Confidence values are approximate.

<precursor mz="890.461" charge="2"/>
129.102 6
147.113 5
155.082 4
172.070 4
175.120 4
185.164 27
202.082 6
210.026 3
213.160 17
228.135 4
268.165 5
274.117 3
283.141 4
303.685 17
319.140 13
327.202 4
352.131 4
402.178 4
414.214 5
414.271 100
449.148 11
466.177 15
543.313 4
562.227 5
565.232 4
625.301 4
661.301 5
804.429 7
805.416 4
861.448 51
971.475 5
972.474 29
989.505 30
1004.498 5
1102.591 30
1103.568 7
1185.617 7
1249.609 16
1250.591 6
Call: VINGFM[Oxidation]IQGGGFEPGLK
Match probability: 0.99
Modified residues: oxidation on M6 | Elemental formula: C81H126N20O23S | Theoretical neutral mass: 1778.9025 Da | Bond coverage: 10 of 16 | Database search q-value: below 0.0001 | Residues whose order the peaks leave open: V1-I2, G4-F5, G10-F12, P14-L16
Identified fragments:
414.271	y4
861.448	y9
1102.591	y11
989.505	y10
972.474	y10-17
185.164	a2
213.160	b2
1249.609	y12
466.177	int NGFM[Oxidation]
319.140	int NGF
804.429	y8
129.102	y1-18
268.165	int PGL
147.113	y1
661.301	b6-17
543.313	y5
352.131	int GFM[Oxidation]
228.135	int IN
327.202	b3
155.082	int PG
172.070	int NG

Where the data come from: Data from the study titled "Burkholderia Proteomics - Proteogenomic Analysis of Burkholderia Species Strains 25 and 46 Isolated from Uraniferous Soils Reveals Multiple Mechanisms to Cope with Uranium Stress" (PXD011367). The specimen is from Burkholderia sp. H5.7(2011). Two Burkholderia strains isolated from uranium-contaminated soil were grown in microcosms with or without uranyl nitrate to study how they cope with uranium stress. Cell proteomes from treated and untreated cultures at day 1, the time of maximum uranium depletion, were compared by label-free shotgun proteomics alongside genome sequencing. Experimental condition: strain: SRS-46; genome: SAMN08567954; material: cells; treatment: untreated (no uranium); dose: 0 µM uranium; time: 1 day; medium: 4 M medium with 0.04% yeast extract. Peptides were generated by digestion with trypsin. Spectra from Q Exactive.